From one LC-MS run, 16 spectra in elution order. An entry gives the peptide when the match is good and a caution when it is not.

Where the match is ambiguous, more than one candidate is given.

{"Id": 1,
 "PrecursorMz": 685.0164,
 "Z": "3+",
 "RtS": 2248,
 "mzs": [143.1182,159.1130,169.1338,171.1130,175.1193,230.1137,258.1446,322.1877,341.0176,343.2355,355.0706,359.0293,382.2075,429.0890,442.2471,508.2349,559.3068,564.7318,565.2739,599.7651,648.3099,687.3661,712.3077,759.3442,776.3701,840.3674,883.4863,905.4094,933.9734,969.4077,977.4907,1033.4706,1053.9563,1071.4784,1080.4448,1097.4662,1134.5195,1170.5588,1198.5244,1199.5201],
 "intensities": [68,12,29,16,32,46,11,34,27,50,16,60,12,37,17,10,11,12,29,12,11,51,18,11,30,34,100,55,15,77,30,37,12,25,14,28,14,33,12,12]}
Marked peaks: 159.1130 is a2, 258.1446 is b3, 343.2355 is y3, 442.2471 is y8++, 559.3068 is y5, 687.3661 is y6, 883.4863 is y8, 933.9734 is y17++, 977.4907 is y18++, 1170.5588 is b11
Ranking:
  VSAVNHYGK[Formyl]GEPVQSEPVK, very weak, 35%
  anything else, moderate, 65%

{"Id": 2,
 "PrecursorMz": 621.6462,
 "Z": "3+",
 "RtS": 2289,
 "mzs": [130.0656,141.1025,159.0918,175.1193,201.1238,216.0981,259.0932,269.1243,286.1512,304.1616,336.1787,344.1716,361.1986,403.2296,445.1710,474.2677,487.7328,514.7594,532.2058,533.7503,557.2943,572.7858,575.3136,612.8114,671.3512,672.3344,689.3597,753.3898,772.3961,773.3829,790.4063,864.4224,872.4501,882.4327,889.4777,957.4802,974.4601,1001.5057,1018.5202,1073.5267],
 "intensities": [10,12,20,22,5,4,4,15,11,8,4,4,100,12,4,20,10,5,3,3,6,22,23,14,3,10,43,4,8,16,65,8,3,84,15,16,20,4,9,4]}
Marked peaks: 159.0918 is imm W, 175.1193 is y1, 201.1238 is internal-VT, 216.0981 is internal-TN, 259.0932 is internal-EE, 286.1512 is y2-H2O, 304.1616 is y2, 336.1787 is y6-H2O++, 403.2296 is y3, 445.1710 is internal-EWE, 474.2677 is y4, 487.7328 is b7++, 532.2058 is internal-SEWE, 575.3136 is y5, 671.3512 is y6-H2O, 672.3344 is y6-NH3, 689.3597 is y6, 772.3961 is y7-H2O, 773.3829 is y7-NH3, 790.4063 is y7, 872.4501 is y8-NH3, 889.4777 is y8, 974.4601 is b7, 1018.5202 is y9, 1073.5267 is b8
Ranking:
  [Carbamidomethyl]-KKSEWEEVTNTAVER, moderate, 70%
  anything else, very weak, 30%

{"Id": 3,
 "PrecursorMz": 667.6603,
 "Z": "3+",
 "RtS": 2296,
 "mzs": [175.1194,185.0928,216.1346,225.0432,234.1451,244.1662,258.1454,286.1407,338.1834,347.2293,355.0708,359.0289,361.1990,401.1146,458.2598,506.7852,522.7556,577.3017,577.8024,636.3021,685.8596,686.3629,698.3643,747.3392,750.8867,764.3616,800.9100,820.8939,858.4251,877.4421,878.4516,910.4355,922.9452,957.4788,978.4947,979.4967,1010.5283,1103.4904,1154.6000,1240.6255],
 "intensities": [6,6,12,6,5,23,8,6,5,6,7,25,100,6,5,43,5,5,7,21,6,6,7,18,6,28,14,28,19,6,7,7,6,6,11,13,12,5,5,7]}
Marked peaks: 175.1194 is y1, 258.1454 is a2, 286.1407 is b2, 361.1990 is y2, 522.7556 is b8++, 685.8596 is y11++, 686.3629 is y11++ isotope, 800.9100 is y13++, 820.8939 is b14++, 858.4251 is y14++, 922.9452 is y15++, 957.4788 is y8, 1240.6255 is b10
Ranking:
  K[Formyl]EDTEKERPVEVGDWR, strong, 85%
  anything else, very weak, 15%
Intensity explained: 41%
Cleavages seen: 8 of 15
From protein: Troponin I, slow skeletal muscle (Tnni1, Q9WUZ5)

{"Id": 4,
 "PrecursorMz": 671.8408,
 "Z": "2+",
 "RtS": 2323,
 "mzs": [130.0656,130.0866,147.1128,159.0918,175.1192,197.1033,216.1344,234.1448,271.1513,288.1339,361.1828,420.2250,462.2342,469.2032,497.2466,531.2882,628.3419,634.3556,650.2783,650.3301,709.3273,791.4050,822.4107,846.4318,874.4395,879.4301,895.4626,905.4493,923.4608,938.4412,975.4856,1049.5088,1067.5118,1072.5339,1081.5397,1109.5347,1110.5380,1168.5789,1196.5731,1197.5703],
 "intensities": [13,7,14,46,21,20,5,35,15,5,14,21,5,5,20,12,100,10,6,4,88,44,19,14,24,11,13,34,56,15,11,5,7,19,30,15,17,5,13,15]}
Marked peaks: 130.0866 is y1-NH3, 147.1128 is y1, 159.0918 is imm W, 216.1344 is y2-H2O, 234.1448 is y2, 271.1513 is b2, 288.1339 is internal-TW, 420.2250 is y3, 462.2342 is b8++, 497.2466 is b4, 634.3556 is y5, 709.3273 is b6, 822.4107 is b7, 846.4318 is y7, 895.4626 is a8, 905.4493 is b8-H2O, 923.4608 is b8, 975.4856 is y8, 1072.5339 is y9, 1081.5397 is a9, 1109.5347 is b9, 1110.5380 is b9 isotope, 1168.5789 is a10, 1196.5731 is b10, 1197.5703 is b10 isotope
Ranking:
  [Carbamidomethyl]-GRPEPDITWSK, weak, 60%
  anything else, weak, 40%

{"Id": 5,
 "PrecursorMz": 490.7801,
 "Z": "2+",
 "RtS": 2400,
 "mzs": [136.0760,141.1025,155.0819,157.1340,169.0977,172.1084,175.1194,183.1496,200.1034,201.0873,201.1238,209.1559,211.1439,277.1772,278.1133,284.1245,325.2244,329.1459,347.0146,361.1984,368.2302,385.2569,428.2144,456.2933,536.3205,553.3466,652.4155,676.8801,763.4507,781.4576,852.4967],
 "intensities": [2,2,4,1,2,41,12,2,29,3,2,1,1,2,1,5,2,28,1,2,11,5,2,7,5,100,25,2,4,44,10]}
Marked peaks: 141.1025 is internal-PA-CO, 169.0977 is internal-PA, 172.1084 is a2, 175.1194 is y1, 183.1496 is internal-PI-CO, 200.1034 is b2, 201.0873 is internal-AE, 211.1439 is internal-PI, 277.1772 is y5++, 329.1459 is b3, 368.2302 is y3-NH3, 385.2569 is y3, 428.2144 is b4, 456.2933 is y4, 536.3205 is y5-NH3, 553.3466 is y5, 652.4155 is y6, 763.4507 is y7-H2O, 781.4576 is y7, 852.4967 is y8
Ranking:
  [Carbamidomethyl]-AAEVPAPIR, strong, 85%
  anything else, very weak, 15%
Intensity explained: 94%
Cleavages seen: 7 of 8
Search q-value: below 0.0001
From protein: Titin (Ttn, A2ASS6)

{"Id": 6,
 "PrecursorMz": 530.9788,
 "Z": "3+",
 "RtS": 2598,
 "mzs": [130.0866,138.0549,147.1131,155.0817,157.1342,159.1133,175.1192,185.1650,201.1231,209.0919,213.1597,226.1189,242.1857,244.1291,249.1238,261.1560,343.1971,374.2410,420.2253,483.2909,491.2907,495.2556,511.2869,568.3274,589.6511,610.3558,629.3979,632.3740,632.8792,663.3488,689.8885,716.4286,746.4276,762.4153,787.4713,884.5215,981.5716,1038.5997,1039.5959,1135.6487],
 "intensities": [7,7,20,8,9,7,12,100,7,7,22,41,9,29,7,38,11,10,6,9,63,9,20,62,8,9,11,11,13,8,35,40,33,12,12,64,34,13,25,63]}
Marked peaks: 130.0866 is y1-NH3, 147.1131 is y1, 155.0817 is internal-PG, 185.1650 is a2, 213.1597 is b2, 244.1291 is y2-NH3, 261.1560 is y2, 343.1971 is internal-SVK[Formyl], 374.2410 is y3, 420.2253 is internal-PGPPA, 483.2909 is internal-VK[Formyl]IN, 491.2907 is y9++, 511.2869 is y10-NH3++, 568.3274 is y11++, 610.3558 is b6, 629.3979 is y5, 632.3740 is y12++, 632.8792 is y12++ isotope, 689.8885 is y13++, 716.4286 is y6, 746.4276 is y14++, 787.4713 is y7, 884.5215 is y8, 981.5716 is y9, 1038.5997 is y10, 1135.6487 is y11
Ranking:
  VLDKPGPPASVK[Formyl]INK, weak, 60%
  VLDKPGPPAS[Formyl]VKINK, very weak, 10%
  anything else, very weak, 30%
Same sequence; the site is what is uncertain.

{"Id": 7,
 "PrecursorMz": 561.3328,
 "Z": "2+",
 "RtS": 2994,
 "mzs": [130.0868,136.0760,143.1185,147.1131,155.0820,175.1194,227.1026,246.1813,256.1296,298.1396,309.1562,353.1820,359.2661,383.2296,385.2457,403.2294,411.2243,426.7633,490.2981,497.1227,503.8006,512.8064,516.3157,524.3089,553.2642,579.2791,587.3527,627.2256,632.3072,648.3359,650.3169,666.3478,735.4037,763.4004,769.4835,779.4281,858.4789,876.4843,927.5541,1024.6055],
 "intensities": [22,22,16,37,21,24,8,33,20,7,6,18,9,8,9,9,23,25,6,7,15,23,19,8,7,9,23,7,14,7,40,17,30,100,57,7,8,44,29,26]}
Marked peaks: 130.0868 is y1-NH3, 147.1131 is y1, 155.0820 is internal-PG, 227.1026 is internal-PE, 246.1813 is y2, 256.1296 is internal-PGT, 298.1396 is internal-PEA, 353.1820 is b4, 359.2661 is y3, 385.2457 is y7++, 411.2243 is internal-PEAI, 426.7633 is y8-H2O++, 503.8006 is y10-H2O++, 512.8064 is y10++, 524.3089 is internal-PEAII, 553.2642 is internal-PGTPEA, 579.2791 is b6, 632.3072 is b7-H2O, 650.3169 is b7, 735.4037 is a8, 763.4004 is b8, 769.4835 is y7, 858.4789 is b9-H2O, 876.4843 is b9, 927.5541 is y9, 1024.6055 is y10
Ranking:
  PPGTPEAIIVK, very strong, 99%
Intensity explained: 78%
Cleavages seen: 8 of 10
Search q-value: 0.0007
From protein: Titin (Ttn, A2ASS6)

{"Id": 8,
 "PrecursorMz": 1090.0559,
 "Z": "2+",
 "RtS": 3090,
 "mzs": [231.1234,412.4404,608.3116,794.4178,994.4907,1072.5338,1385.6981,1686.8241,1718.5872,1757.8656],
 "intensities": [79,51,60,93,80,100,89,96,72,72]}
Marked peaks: 608.3116 is b5, 794.4178 is b7, 994.4907 is b9, 1072.5338 is y9, 1385.6981 is y12, 1686.8241 is y15, 1757.8656 is y16
Ranking:
  KK[Formyl]HADSVAELGEQIDNLQR, very weak, 20%
  [Formyl]-KKHADSVAELGEQIDNLQR, very weak, 10%
  K[Formyl]KHADSVAELGEQIDNLQR, very weak, 10%
  anything else, weak, 60%
Same sequence; the site is what is uncertain.

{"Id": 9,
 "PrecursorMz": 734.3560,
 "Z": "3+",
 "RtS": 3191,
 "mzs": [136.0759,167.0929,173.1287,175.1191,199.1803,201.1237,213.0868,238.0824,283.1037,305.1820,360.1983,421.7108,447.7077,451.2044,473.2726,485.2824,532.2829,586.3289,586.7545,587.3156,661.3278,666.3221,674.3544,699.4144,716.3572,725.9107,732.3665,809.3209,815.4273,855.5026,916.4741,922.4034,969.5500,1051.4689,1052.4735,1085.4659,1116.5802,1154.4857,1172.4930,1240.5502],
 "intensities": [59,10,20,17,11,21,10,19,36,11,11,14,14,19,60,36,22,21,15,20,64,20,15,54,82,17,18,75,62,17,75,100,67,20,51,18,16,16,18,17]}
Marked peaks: 136.0759 is imm Y, 173.1287 is internal-SL-CO, 201.1237 is internal-SL, 305.1820 is y3, 451.2044 is b4, 473.2726 is y5, 586.7545 is b11++, 587.3156 is y6, 716.3572 is y7, 809.3209 is b8, 815.4273 is y8, 916.4741 is y9, 922.4034 is b9, 1085.4659 is b10, 1154.4857 is b11-H2O, 1172.4930 is b11
Ranking:
  NAAH[Carbamidomethyl]EDGGIYSLTVENPAGTK, weak, 55%
  [Carbamidomethyl]-NAAHEDGGIYSLTVENPAGTK, very weak, 10%
  anything else, very weak, 35%
Same sequence; the site is what is uncertain.

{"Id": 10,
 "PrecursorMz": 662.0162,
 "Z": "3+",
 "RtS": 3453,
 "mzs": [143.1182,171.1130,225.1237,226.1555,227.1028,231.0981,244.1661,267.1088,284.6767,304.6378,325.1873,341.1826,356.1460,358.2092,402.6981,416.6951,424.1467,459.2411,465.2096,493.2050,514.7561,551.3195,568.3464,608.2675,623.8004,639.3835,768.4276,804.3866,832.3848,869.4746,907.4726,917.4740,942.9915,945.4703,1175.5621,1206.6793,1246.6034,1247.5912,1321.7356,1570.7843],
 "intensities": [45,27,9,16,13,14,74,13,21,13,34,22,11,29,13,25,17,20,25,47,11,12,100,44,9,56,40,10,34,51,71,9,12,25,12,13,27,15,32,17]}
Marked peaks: 143.1182 is a2, 171.1130 is b2, 226.1555 is y2-H2O, 227.1028 is internal-PE, 231.0981 is internal-TE, 244.1661 is y2, 267.1088 is internal-EH, 284.6767 is y5++, 325.1873 is internal-PLN, 341.1826 is y3-NH3, 356.1460 is internal-PEE, 358.2092 is y3, 493.2050 is internal-PEEH, 551.3195 is y5-NH3, 568.3464 is y5, 639.3835 is y6, 768.4276 is y7, 869.4746 is y8, 907.4726 is y16++, 942.9915 is y17++, 1206.6793 is y11-H2O, 1321.7356 is y12
Ranking:
  VAPEEHPT[Formyl]LLTEAPLNPK, strong, 85%
  anything else, very weak, 15%
Intensity explained: 69%
Cleavages seen: 9 of 17
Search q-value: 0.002

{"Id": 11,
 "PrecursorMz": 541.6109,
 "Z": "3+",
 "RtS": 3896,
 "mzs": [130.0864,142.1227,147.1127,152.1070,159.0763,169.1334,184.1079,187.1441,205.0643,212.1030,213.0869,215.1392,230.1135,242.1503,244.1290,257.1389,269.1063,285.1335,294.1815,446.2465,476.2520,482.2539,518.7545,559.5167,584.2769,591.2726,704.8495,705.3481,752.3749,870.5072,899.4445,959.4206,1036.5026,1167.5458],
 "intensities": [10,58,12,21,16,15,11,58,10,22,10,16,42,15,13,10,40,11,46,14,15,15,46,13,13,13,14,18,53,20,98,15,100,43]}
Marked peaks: 130.0864 is y1-NH3, 147.1127 is y1, 159.0763 is internal-TG, 187.1441 is a2, 212.1030 is internal-TGA-H2O, 215.1392 is b2, 230.1135 is internal-TGA, 242.1503 is internal-GAI, 257.1389 is internal-HF-CO, 269.1063 is internal-MH, 285.1335 is internal-HF, 294.1815 is y2, 518.7545 is y8++, 584.2769 is y9++, 704.8495 is y12++, 705.3481 is y12++ isotope, 752.3749 is y6, 899.4445 is y7, 1036.5026 is y8, 1167.5458 is y9
Ranking:
  LTGAIMHFGNMK[Formyl]FK, strong, 90%
Intensity explained: 74%
Cleavages seen: 7 of 13
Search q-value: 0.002
From protein: Myosin-7 (Myh7, Q91Z83)

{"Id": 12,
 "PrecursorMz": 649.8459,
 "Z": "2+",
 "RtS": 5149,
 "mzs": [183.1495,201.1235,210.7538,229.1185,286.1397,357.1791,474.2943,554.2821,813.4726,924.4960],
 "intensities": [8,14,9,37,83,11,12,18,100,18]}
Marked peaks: 201.1235 is a2, 229.1185 is b2, 286.1397 is b3, 357.1791 is b4, 474.2943 is y4, 554.2821 is internal-PLEVD, 813.4726 is y7, 924.4960 is y8-H2O
Ranking:
  [Formyl]-SLGAEPLEVDLK, weak, 40%
  anything else, weak, 60%

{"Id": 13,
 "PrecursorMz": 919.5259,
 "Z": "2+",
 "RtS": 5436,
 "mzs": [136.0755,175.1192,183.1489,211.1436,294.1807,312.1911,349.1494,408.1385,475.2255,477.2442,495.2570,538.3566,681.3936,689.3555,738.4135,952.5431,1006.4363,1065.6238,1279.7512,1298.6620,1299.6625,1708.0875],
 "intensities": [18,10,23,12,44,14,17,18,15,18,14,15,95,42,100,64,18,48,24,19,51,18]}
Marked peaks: 183.1489 is internal-PI-CO, 211.1436 is internal-PI, 294.1807 is internal-PIT-H2O, 312.1911 is internal-PIT, 349.1494 is b3, 538.3566 is internal-PITII, 681.3936 is y6, 738.4135 is y7, 952.5431 is y9, 1065.6238 is y10, 1279.7512 is y12
Ranking:
  NSFPITIITLGPPSK[Formyl]PK, very weak, 30%
  NSFPITIITLGPPSKPK[Formyl], very weak, 10%
  anything else, weak, 60%
Same sequence; the site is what is uncertain.

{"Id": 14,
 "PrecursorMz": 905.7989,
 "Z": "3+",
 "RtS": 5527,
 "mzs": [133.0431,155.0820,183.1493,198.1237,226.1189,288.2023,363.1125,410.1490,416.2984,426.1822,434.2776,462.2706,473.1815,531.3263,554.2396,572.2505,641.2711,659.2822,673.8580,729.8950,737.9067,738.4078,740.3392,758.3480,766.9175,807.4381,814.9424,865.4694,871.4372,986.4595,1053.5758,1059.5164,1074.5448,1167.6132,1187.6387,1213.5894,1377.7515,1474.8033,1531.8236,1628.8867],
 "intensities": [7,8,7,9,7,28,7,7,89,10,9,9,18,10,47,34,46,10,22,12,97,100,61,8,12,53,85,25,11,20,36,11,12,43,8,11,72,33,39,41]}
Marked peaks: 133.0431 is imm C(cam), 155.0820 is internal-PG, 198.1237 is a2, 226.1189 is b2, 416.2984 is y3, 462.2706 is internal-PGPPI, 473.1815 is b4, 531.3263 is y4, 554.2396 is b5-H2O, 572.2505 is b5, 641.2711 is b6-H2O, 659.2822 is b6, 737.9067 is y12++, 738.4078 is y12++ isotope, 740.3392 is b7-H2O, 758.3480 is b7, 807.4381 is y6, 814.9424 is y14++, 865.4694 is y15++, 871.4372 is b8, 986.4595 is b9, 1053.5758 is y8, 1167.6132 is y9, 1377.7515 is y11, 1474.8033 is y12, 1531.8236 is y13, 1628.8867 is y14
Ranking:
  [Carbamidomethyl]-APC[Carbamidomethyl]SVSVLDTPGPPINFVFEDIRK, moderate, 75%
  anything else, very weak, 25%

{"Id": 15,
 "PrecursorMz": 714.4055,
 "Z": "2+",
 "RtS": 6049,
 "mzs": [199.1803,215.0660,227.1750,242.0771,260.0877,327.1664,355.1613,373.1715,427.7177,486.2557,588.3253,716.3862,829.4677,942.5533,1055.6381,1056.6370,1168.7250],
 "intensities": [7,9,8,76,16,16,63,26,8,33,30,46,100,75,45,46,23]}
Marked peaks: 199.1803 is internal-LL-CO, 227.1750 is internal-LL, 242.0771 is b2-H2O, 260.0877 is b2, 355.1613 is b3-H2O, 373.1715 is b3, 486.2557 is b4, 588.3253 is y4, 716.3862 is y5, 829.4677 is y6, 942.5533 is y7, 1055.6381 is y8, 1056.6370 is y8 isotope, 1168.7250 is y9
Ranking:
  [Carbamidomethyl]-DSLLIIQWNIR, moderate, 70%
  anything else, very weak, 30%

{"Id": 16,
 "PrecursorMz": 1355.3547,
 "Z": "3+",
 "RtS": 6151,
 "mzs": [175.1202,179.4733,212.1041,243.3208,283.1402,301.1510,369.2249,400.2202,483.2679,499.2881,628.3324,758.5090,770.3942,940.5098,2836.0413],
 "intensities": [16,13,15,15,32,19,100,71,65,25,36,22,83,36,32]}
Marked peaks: 175.1202 is y1, 212.1041 is b2-H2O, 283.1402 is b3-H2O, 301.1510 is b3, 369.2249 is y3, 400.2202 is b4, 483.2679 is y4, 499.2881 is b5, 628.3324 is b6, 770.3942 is y6, 940.5098 is b9
Ranking:
  [Carbamidomethyl]-ATAVVEVNVLDKPGPPAAFDITDVTNESC[Carbamidomethyl]LLTWNPPR, weak, 40%
  anything else, weak, 60%

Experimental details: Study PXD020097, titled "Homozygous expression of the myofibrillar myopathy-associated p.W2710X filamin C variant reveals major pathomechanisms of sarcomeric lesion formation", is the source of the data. Sample from Mus musculus. Recorded for this sample: material: soleus muscle fiber sarcoplasm, laser-microdissected; extract: tryptic digest. The peptides result from digestion with trypsin. MS used: Q Exactive.